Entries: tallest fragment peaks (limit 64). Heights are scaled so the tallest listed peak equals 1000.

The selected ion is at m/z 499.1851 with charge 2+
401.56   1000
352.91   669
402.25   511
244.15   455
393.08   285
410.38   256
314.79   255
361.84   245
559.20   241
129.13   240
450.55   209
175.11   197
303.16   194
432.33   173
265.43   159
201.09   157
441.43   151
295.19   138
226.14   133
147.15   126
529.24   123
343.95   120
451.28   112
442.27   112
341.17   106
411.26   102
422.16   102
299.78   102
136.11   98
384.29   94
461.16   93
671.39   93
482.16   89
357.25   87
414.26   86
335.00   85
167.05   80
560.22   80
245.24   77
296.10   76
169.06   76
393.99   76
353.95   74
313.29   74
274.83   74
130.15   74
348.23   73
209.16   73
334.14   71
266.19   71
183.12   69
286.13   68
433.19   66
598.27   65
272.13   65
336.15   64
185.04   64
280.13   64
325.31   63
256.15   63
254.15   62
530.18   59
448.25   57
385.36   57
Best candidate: unassigned
Measured neutral mass: 996.356 Da

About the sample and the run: This one is from Mus musculus. Which instrument? Orbitrap Fusion Lumos. Fragment tolerance: 0.5 m/z.